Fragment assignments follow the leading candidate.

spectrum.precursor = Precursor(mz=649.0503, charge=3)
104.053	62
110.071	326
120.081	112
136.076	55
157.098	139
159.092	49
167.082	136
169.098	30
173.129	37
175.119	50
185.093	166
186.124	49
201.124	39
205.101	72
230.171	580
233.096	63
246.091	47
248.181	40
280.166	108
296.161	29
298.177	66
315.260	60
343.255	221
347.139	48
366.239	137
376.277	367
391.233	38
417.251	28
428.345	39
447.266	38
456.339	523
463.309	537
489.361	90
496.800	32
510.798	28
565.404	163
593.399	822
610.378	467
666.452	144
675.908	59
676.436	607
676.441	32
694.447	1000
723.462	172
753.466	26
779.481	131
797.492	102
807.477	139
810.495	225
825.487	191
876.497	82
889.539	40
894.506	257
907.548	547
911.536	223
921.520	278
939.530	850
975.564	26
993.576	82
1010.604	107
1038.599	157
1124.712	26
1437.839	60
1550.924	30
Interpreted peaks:
  104.053 Imm-M
  110.071 Imm-H
  120.081 Imm-F
  157.098 int PS-CO
  167.082 int PS-H2O
  173.129 int SL-CO
  185.093 int PS
  201.124 int SL
  205.101 int TM-CO
  230.171 tag ion
  233.096 int TM
  246.091 int MN
  280.166 int PSL-H2O
  298.177 int PSL
  315.260 a1
  343.255 b1
  347.139 int TMN
  376.277 y1
  428.345 a2
  456.339 b2
  463.309 y2
  510.798 b7-H2O(2+)
  565.404 a3
  593.399 b3
  610.378 y3
  666.452 a4
  676.436 b4-H2O
  694.447 b4
  723.462 y4
  797.492 a5
  807.477 b5-H2O
  810.495 y5
  825.487 b5
  889.539 y6-H2O
  907.548 y6
  911.536 a6
  921.520 b6-H2O
  939.530 b6
  1010.604 a7
  1038.599 b7
Candidates:
1) (tmt)-LLHTMNVPSLFSK(tmt), 0.99
Precursor error: +0.9 ppm; Matched intensity: 87%; Bonds covered: 12 of 12; Organism: Homo sapiens; Neutral mass: 1944.129 Da

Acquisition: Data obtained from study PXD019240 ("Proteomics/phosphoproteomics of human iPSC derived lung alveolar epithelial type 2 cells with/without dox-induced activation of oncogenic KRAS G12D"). Sampled organism(s): Homo sapiens. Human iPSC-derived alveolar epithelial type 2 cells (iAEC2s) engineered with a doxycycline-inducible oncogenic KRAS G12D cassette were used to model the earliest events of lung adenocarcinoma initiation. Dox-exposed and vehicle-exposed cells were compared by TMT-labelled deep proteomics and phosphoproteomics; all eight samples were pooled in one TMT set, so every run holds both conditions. Recorded for this sample: strain: iPSC line with NKX2-1 GFP and SFTPC tdTomato reporters; material: iPSC-derived alveolar epithelial type 2 cells; genotype: doxycycline-inducible KRAS G12D in AAVS1; extract: whole proteome; tmt mix: doxycycline vs vehicle. Cleavage enzyme: trypsin. Measurements were performed with Q Exactive HF-X as the instrument. The peak lists were processed by MaxQuant, which moves fragments of known charge to their 1+ m/z.